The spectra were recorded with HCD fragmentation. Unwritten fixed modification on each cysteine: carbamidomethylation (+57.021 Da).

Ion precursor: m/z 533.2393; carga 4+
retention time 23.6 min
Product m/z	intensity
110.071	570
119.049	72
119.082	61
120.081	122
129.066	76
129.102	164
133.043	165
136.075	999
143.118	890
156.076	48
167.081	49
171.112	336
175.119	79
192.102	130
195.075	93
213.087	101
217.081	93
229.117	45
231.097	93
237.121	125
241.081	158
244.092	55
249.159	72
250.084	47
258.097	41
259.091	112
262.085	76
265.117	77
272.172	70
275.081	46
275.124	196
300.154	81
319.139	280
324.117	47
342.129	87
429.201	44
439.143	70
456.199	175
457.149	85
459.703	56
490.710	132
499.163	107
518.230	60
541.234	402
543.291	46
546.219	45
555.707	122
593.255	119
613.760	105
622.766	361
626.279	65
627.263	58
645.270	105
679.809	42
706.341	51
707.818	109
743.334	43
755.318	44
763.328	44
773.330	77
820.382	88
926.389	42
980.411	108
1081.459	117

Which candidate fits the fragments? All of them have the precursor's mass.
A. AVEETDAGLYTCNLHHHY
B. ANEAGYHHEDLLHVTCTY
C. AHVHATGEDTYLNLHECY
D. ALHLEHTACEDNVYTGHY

A, AVEETDAGLYTCNLHHHY. Matched ions (b and y): 17 for A, 0 for B, 1 for C and 1 for D.

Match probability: 0.99
Fragment matches: 110.071 is imm(H), 129.066 is AG internal, 133.043 is imm(C(cam)), 136.075 is imm(Y), 143.118 is a2, 171.112 is b2, 213.087 is ET-H2O internal, 217.081 is TD internal, 229.117 is VE internal, 231.097 is ET internal, 237.121 is YT-CO internal, 241.081 is EE-H2O internal, 244.092 is DAG internal, 259.091 is EE internal, 262.085 is TC internal, 265.117 is YT internal, 275.081 is CN internal, 275.124 is HH internal, 300.154 is b3, 319.139 is y2, 429.201 is b4, 456.199 is y3, 490.710 is y7++, 541.234 is y8++, 593.255 is y4, 613.760 is y9-H2O++, 622.766 is y9++, 627.263 is b6-H2O, 645.270 is b6, 706.341 is y5, 707.818 is y11++, 743.334 is y12++, 755.318 is b8-H2O, 773.330 is b8, 820.382 is y6, 980.411 is y7, 1081.459 is y8